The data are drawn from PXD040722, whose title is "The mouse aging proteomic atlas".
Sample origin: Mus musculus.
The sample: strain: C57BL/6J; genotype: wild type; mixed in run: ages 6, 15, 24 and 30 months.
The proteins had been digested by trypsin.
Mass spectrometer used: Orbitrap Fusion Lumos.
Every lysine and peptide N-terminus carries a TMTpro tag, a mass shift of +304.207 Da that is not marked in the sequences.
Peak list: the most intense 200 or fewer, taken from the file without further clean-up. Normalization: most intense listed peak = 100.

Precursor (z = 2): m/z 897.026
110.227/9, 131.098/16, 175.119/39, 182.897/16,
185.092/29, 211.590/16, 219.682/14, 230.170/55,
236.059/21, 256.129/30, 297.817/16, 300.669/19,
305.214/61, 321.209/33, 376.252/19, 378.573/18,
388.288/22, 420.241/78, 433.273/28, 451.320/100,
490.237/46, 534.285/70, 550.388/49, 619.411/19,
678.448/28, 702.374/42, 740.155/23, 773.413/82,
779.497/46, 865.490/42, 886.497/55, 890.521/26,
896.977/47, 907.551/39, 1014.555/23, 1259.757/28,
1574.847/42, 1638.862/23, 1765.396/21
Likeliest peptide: DNPAALQTQVK
P(correct): 99%
Next best: none found
Modified residues: only the fixed ones; Calculated monoisotopic mass: 1792.0340 Da; Explained intensity: 52%; Backbone bonds with an ion: 9 of 10; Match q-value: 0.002; Source protein: Lysosomal dipeptide transporter MFSD1 (Mfsd1, Q9DC37); Residues: 60-70; Species: Mus musculus; Precursor neutral mass: 1792.037 Da; Termini: one end was not made by the enzyme
Labelled peaks: 451.320: y(1), 773.413: b(5), 420.241: b(1), 534.285: b(2), 305.214: whole tag, 886.497: b(6), 550.388: y(2), 779.497: y(4), 702.374: b(4), 907.551: y(5), 1259.757: y(9), 678.448: y(3), 890.521: y(5)-NH3, 1014.555: b(7)